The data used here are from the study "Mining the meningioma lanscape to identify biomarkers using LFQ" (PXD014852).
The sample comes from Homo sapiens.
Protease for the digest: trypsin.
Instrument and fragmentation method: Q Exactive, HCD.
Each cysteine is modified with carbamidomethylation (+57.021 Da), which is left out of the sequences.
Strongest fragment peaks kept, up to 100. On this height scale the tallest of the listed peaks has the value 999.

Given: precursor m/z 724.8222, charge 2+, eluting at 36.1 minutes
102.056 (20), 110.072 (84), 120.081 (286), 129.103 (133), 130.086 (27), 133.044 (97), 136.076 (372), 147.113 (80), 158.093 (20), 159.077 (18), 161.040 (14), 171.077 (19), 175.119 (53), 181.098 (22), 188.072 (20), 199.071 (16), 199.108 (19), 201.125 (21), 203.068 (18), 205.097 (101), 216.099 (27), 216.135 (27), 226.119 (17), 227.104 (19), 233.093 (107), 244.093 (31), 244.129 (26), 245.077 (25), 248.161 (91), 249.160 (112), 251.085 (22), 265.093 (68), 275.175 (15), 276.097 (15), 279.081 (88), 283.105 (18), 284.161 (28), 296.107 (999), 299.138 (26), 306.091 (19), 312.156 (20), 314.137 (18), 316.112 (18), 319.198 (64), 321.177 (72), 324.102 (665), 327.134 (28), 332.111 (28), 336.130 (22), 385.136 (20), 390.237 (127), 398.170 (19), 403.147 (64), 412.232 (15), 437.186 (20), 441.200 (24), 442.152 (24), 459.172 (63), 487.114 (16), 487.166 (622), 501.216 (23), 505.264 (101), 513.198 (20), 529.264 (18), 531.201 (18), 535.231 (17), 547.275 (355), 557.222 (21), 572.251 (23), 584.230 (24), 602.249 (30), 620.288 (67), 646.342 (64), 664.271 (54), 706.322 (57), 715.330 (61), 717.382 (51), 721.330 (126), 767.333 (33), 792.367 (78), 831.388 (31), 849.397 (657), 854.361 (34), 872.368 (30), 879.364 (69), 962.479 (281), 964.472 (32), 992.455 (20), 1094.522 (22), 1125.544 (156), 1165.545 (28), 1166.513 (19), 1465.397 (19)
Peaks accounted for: 129.103 y1-H2O, 130.086 y1-NH3, 133.044 a1, 136.076 immonium Y, 147.113 y1, 226.119 internal AAT-H2O, 244.129 internal AAT, 248.161 y2, 296.107 a2, 299.138 internal YY-CO, 306.091 b2-H2O, 319.198 y3, 324.102 b2, 327.134 internal YY, 332.111 internal TDD, 390.237 y4, 403.147 internal ATDD, 459.172 a3, 487.166 b3, 505.264 y5, 620.288 y6, 721.330 y7, 792.367 y8, 831.388 y9-H2O, 849.397 y9, 962.479 y10, 1125.544 y11
Best candidate: CYYIGATDDAATK
Match confidence: near certain
Next best: none close
Chemical formula: C62H93N15O23S | Calculated monoisotopic mass: 1447.6289 Da | Mass error: +0.6 ppm | Share of listed intensity explained: 65% | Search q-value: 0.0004 | Source protein: Mesencephalic astrocyte-derived neurotrophic factor (MANF, P55145) | Taxon: Homo sapiens | Observed mass: 1447.630 Da | Specificity: one end was not made by the enzyme | Residues whose order the peaks leave open: C1-Y2